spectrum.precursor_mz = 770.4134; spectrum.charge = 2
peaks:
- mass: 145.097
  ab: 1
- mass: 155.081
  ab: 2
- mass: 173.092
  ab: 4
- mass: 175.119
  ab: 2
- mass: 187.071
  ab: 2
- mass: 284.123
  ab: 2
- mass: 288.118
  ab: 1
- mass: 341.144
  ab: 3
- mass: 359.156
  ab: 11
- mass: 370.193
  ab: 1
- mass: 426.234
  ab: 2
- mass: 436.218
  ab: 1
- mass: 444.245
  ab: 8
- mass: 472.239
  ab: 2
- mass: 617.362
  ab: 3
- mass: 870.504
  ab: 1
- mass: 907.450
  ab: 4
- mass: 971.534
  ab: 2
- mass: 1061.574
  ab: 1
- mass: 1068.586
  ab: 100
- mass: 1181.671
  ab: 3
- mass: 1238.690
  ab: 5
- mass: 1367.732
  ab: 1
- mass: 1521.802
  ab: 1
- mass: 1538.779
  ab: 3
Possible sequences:
- ATEGIPK(+226.08)SEILR | 90%
Mods: biotinylation on K7 | Monoisotopic mass: 1538.8127 Da | Precursor mass error: -0.3 ppm | Explained intensity: 91% | Bonds covered: 7 of 11 | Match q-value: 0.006 | Order not fixed by the main ion series: A1-T2, S8-L11
Peak identities: 175.12: y1; 617.36: y5; 971.53: y6; 1068.59: y7; 1181.67: y8; 1238.69: y9; 1367.73: y10; 173.09: b2; 359.16: b4; 472.24: b5; 155.08: b2-H2O; 284.12: b3-H2O; 341.14: b4-H2O; 145.10: a2; 444.25: a5; 187.07: int. EG; 288.12: int. TEG

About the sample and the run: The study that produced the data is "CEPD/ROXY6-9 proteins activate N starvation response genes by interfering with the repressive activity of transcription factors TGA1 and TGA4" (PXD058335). The origin of the sample is Arabidopsis thaliana. Experimental condition: strain: Col-0; material: root; treatment: biotin 150 µM, 1 h; extract: streptavidin pull-down of biotinylated proteins. Digestion was done with trypsin. MS used: Q Exactive HF. The software merged each recognised isotope cluster into one peak at charge 1.